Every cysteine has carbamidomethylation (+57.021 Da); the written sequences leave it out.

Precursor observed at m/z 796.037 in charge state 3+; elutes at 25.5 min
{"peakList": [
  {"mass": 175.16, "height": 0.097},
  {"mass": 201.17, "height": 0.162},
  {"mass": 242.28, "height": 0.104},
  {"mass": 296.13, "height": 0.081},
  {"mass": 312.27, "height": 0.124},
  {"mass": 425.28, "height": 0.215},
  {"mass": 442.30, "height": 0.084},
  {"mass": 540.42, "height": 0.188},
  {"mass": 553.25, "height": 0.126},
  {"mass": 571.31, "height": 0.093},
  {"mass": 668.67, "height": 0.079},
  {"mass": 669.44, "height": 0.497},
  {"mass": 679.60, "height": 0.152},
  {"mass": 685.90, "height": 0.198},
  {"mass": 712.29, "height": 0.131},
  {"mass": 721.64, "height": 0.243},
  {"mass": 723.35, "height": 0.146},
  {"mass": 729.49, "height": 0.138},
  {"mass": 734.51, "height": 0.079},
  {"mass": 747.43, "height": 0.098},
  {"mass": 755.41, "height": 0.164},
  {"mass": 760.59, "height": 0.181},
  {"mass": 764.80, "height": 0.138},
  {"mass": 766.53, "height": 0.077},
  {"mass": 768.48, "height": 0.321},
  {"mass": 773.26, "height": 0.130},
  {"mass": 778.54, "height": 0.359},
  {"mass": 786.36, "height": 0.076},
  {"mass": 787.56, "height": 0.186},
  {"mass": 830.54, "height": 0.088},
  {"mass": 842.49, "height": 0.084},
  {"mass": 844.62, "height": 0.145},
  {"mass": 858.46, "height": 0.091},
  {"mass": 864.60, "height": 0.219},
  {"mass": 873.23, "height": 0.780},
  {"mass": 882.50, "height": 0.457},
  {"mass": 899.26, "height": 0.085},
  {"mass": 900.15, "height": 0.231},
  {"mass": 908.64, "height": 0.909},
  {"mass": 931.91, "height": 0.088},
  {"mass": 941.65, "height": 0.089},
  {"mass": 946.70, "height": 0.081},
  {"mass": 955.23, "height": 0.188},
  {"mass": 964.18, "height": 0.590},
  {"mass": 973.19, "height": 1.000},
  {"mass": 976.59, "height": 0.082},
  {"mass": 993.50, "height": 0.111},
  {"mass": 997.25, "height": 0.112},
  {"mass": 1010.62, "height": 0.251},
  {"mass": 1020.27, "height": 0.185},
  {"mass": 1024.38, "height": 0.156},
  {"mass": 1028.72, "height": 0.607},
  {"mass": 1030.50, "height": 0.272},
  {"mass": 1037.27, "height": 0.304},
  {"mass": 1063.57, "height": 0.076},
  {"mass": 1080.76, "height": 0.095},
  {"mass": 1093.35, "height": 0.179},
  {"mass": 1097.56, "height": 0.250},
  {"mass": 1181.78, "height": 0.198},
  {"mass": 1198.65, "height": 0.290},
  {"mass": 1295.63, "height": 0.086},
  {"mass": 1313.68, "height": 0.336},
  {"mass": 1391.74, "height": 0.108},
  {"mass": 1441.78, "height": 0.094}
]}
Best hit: EALQEAGMDKDTSQNVEDIHR - 99%
Monoisotopic mass: 2385.0867 Da | Intensity explained: 59% | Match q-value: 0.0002 | Residues whose order the peaks leave open: E1-A2
Interpreted peaks:
175.16	y1
312.27	y2
425.28	y3
540.42	y4
669.44	y5
768.48	y6
882.50	y7
1010.62	y8
1097.56	y9
1198.65	y10
1313.68	y11
1441.78	y12
721.64	y12++
844.62	y14++
873.23	y15++
908.64	y16++
973.19	y17++
1037.27	y18++
729.49	y19+++
201.17	b2
442.30	b4
571.31	b5
830.54	b8
993.50	y8-NH3
1295.63	y11-H2O
964.18	y17-H2O++
296.13	b3-H2O
553.25	b5-H2O

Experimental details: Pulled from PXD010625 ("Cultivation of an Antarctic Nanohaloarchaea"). The sample: run type: fraction series; organism: Candidatus Nanohaloarchaeum antarcticus with Halorubrum lacusprofundi (enrichment co-culture); material: cells (whole cell protein extract); extract: SDS-PAGE gel slice, in-gel trypsin digest; fraction: gel slice 52-95 kDa. Protease: trypsin. Which instrument? Orbitrap Fusion Lumos. MS2 resolution: low (0.5 m/z tolerance).